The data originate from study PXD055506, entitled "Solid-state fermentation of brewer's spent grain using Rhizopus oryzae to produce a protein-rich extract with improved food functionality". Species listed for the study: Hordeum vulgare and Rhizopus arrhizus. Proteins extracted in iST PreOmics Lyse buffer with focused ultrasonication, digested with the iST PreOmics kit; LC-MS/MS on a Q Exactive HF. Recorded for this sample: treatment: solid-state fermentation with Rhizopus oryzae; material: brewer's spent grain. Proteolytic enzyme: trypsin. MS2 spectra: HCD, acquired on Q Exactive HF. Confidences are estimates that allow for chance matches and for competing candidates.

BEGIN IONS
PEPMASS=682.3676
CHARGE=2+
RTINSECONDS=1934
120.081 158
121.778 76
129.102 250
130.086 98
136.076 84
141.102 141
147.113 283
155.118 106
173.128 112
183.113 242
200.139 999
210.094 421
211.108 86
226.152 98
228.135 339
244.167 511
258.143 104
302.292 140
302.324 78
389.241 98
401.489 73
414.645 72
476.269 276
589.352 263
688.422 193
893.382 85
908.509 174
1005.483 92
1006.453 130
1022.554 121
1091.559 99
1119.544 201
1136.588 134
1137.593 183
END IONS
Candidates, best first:
1) NLNNGYVLSIEK, 99%
Modifications: none
Chemical formula: C60H98N16O20
Calculated mass: 1362.7143 Da
Precursor mass error: +4.6 ppm
Share of listed intensity explained: 57%
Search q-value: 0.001
Measured neutral mass: 1362.721 Da
Stretches of unproven order: N1-L2, G5-Y6, I10-E11
Peak labels: 147.113 (y1); 389.241 (y3); 476.269 (y4); 589.352 (y5); 688.422 (y6); 908.509 (y8); 1022.554 (y9); 1136.588 (y10); 228.135 (b2); 129.102 (y1-H2O); 130.086 (y1-NH3); 258.143 (y2-H2O); 211.108 (b2-NH3); 200.139 (a2); 136.076 (immonium Y); 1137.593 (y10 13C)